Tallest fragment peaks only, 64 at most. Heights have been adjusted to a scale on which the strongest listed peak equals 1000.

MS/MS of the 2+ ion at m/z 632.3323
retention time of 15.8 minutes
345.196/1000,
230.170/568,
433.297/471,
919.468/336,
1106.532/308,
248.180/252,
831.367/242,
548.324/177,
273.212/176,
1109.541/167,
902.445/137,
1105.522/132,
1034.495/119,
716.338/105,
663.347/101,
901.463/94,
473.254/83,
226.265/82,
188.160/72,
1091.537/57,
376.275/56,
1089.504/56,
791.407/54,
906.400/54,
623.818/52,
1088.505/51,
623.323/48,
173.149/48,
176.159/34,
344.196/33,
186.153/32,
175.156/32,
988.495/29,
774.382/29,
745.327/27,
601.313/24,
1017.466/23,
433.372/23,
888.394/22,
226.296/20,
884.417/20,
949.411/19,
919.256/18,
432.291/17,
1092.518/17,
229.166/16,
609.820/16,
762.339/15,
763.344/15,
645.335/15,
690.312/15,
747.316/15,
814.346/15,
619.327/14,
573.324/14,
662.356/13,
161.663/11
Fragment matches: 230.170 is whole tag, 345.196 is b1, 376.275 is y1, 433.297 is y2, 473.254 is b2, 548.324 is y3, 573.324 is a3, 601.313 is b3, 623.323 is p-H2O++, 623.818 is p-NH3++, 645.335 is y4-H2O, 663.347 is y4, 716.338 is b4, 774.382 is y5-NH3, 791.407 is y5, 814.346 is b5-NH3, 831.367 is b5, 888.394 is b6, 901.463 is y6-H2O, 902.445 is y6-NH3, 919.468 is y6
Likeliest peptide: [+229.1629]-N[+0.9840]QQDDGK[+229.1629]
Confidence in the match: 99%
Other possibilities: -
Mods: a TMT 6/10/11-plex tag on the N-terminus, deamidation on N1 and a TMT 6/10/11-plex tag on K7 | Formula: C46[13C]8H88N12[15N]2O20 | Calculated mass: 1262.6508 Da | Precursor error: -0.6 ppm | Explained intensity: 64% | Taxon: Homo sapiens

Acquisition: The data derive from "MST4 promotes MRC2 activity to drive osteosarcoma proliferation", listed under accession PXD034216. Sample: Homo sapiens. The sample: strain: SaOS-2; material: osteosarcoma cells; tmt mix: MST4 overexpression and empty vector control, three replicates each. Cleavage enzyme: trypsin. Fragmentation: HCD; instrument: Orbitrap Fusion.